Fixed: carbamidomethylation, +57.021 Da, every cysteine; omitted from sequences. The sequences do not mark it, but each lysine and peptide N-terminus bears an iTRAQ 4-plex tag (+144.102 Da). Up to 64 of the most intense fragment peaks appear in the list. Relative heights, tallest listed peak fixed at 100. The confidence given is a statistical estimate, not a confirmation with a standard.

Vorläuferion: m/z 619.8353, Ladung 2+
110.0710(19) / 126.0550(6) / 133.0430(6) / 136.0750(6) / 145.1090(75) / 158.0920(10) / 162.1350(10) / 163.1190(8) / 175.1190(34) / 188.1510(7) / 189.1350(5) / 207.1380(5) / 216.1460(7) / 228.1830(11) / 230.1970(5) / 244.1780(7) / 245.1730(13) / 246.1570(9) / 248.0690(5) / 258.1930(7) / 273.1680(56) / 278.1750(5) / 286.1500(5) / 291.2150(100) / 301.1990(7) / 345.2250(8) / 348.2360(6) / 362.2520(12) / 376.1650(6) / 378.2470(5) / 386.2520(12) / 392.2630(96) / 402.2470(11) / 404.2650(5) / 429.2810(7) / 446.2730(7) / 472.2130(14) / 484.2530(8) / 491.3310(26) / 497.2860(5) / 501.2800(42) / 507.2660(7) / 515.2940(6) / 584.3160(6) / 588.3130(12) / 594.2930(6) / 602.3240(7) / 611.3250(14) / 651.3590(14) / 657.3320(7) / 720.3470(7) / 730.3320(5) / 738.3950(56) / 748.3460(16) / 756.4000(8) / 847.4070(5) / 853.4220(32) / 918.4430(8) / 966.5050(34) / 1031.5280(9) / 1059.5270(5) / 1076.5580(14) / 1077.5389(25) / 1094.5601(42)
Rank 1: QLDSCVTK
Confidence: 0.99
PTMs: only the fixed ones
Chemical formula: C46[13C]6H91N13[15N]2O17S
Precursor error: -1.6 ppm
Explained intensity: 61%
Bonds covered: 7 of 7
Protein: Protein FAM136A (Fam136a, Q9CR98)
Position in protein: 106-113
Residues the ladder does not order: none
Annotated peaks:
m/z 291.22: y1
m/z 392.26: y2
m/z 145.11: intact tag
m/z 273.17: b1
m/z 738.40: y5
m/z 501.28: b3
m/z 966.51: y7
m/z 853.42: y6
m/z 491.33: y3
m/z 748.35: b5
m/z 651.36: y4
m/z 611.33: p-17^2+
m/z 245.17: a1
m/z 386.25: b2
m/z 588.31: b4
m/z 484.25: b3-17
m/z 720.35: a5
m/z 133.04: imm. C(cam)
m/z 730.33: b5-18
m/z 847.41: b6
m/z 248.07: int. SC

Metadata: Organism of origin: Mus musculus. Sample details: material: sperm; itraq mix: Cmtm4 knockout and wild type. Digest: trypsin. What were the spectra measured on? Q Exactive.